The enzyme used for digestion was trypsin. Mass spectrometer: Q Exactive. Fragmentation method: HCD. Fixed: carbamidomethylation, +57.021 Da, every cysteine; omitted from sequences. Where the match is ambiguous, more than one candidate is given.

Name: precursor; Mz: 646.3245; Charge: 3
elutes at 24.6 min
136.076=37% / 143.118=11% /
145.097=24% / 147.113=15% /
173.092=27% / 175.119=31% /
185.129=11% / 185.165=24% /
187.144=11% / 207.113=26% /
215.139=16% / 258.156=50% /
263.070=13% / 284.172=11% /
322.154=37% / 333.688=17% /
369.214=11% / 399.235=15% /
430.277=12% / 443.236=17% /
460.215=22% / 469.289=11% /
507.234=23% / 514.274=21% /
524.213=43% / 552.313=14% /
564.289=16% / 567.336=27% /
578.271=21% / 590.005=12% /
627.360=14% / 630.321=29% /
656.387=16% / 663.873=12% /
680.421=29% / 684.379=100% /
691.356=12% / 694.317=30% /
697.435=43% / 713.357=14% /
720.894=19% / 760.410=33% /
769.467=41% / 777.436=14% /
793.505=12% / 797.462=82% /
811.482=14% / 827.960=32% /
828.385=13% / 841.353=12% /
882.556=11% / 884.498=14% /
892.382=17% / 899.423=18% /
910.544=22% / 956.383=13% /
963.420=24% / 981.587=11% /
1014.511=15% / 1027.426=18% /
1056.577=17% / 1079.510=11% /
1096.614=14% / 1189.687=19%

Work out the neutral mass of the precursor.
1935.952 Da, i.e. (m/z − 1.00728) × 3.

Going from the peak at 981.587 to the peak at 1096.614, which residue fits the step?
Here the gap is 115.027, a match for aspartate (D) with its residue mass of 115.027.

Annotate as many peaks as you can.
- 175.119: y1
- 258.156: y2-CH4SO
- 322.154: y2
- 333.688: b7-H2O 2+
- 399.235: b8 2+
- 460.215: y4-CH4SO
- 469.289: b5
- 524.213: y4
- 630.321: y6-CH4SO
- 656.387: a7
- 684.379: b7
- 694.317: y6
- 769.467: a8
- 797.462: b8
- 841.353: y7
- 882.556: a9
- 892.382: y8-CH4SO
- 910.544: b9
- 956.383: y8
- 963.420: y9-CH4SO
- 981.587: b10
- 1027.426: y9
- 1096.614: b11

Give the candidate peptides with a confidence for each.
RVGVGSQILADM[+15.9949]GISDM[+15.9949]R, 99%

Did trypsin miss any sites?
1 missed, following R1.